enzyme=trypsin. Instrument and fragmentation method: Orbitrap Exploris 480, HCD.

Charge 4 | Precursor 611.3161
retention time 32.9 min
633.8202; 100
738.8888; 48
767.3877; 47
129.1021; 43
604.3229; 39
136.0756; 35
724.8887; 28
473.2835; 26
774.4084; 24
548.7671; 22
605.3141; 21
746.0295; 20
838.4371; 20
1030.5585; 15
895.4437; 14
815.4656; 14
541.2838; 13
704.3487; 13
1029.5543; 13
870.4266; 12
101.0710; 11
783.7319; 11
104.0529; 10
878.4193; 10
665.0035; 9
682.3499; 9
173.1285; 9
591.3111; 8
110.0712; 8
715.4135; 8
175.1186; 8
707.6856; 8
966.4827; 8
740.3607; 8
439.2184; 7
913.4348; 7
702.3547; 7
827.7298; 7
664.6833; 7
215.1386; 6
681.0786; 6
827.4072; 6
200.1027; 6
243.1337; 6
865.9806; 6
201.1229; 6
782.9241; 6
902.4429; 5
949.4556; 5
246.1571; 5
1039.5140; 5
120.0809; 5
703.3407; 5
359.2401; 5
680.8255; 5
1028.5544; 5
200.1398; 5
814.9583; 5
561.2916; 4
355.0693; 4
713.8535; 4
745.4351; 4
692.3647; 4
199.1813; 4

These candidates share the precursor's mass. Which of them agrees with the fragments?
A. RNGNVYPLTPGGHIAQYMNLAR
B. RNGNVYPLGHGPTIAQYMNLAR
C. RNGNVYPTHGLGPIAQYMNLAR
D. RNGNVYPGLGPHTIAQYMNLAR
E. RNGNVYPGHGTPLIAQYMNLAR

C fits best. In terms of matched b and y ions, the counts are 14 for A, 14 for B, 19 for C, 14 for D and 14 for E.

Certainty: 0.99
Ions assigned:
175.1186  y1
246.1571  y2
359.2401  y3
473.2835  y4
604.3229  y5
767.3877  y6
895.4437  y7
966.4827  y8
541.2838  b5
704.3487  b6
902.4429  b8
1039.5140  b9
548.7671  b10^2
605.3141  b11^2
633.8202  b12^2
682.3499  b13^2
738.8888  b14^2
774.4084  b15^2
838.4371  b16^2
878.4193  y7-NH3
949.4556  y8-NH3
200.1027  internal AQ
101.0710  immonium Q
104.0529  immonium M
110.0712  immonium H
136.0756  immonium Y